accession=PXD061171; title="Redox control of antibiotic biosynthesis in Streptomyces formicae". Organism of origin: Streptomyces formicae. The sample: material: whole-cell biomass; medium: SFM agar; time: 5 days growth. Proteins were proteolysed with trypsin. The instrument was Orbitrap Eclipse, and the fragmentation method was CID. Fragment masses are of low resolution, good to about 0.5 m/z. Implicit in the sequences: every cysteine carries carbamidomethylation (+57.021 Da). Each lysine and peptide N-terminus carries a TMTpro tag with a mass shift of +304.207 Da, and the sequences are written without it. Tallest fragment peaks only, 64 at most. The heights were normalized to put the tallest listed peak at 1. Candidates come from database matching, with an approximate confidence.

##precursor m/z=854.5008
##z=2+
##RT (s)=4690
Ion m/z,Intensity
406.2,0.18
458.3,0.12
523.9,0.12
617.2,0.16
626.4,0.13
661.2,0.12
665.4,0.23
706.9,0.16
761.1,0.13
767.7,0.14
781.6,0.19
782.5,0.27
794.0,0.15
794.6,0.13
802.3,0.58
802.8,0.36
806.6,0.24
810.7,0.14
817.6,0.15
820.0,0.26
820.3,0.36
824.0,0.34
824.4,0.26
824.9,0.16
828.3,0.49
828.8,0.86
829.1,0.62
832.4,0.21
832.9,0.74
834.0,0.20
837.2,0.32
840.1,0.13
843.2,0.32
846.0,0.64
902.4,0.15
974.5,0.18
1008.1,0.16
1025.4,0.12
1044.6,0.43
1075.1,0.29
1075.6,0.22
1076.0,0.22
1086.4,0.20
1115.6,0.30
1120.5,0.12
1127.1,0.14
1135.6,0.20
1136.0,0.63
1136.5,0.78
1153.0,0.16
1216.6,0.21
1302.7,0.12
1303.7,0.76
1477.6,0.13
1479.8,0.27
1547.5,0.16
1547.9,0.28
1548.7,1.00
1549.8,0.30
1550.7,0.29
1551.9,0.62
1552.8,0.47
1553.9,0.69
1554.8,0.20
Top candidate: TSTAGTAATALLLGR
Match confidence: uncertain
Observed mass: 1706.987 Da
Fragment assignments: 458.3: y4 | 1302.7: y14 | 406.2: b1 | 665.4: b4